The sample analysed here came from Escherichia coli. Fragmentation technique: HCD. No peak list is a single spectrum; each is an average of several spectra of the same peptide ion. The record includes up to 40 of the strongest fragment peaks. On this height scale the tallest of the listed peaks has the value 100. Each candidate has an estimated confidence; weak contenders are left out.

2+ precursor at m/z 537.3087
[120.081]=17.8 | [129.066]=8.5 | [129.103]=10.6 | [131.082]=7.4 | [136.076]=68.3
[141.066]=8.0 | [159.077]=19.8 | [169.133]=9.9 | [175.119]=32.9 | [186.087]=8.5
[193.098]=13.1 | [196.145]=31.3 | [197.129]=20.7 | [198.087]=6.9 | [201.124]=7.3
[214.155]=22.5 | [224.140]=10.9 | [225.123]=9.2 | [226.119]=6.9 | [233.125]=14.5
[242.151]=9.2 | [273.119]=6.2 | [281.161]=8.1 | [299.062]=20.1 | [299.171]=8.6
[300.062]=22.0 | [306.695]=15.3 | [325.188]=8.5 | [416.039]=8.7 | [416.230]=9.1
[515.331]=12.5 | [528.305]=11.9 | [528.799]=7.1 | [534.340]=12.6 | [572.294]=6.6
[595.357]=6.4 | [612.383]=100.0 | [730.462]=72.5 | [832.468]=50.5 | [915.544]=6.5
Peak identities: {"y1 +R": 175.119, "y5": 515.331, "y6 +P": 612.383, "y6^2+": 306.695, "y8 +GY": 832.468, "b2 +QL": 242.151, "b3 +G": 299.171, "y6-NH3": 595.357, "b2-H2O": 224.140, "b2-NH3": 225.123, "b3-H2O": 281.161, "a2": 214.155, "precursor-H2O^2+": 528.305, "precursor-NH3^2+": 528.799, "GA internal": 129.066, "PGA internal": 226.119, "PGAV internal": 325.188, "imm. Y": 136.076}
Putative peptide: QLGYPGAVLR (prob. 99%)
Elemental formula: C49H80N14O13
Cleavages seen: 5 of 9
From protein: tRNA (cytidine(34)-2'-O)-methyltransferase (trmL, P0AGJ7)
Protein positions: 147-156
Order not shown by the fragments: Q1-L2, G6-L9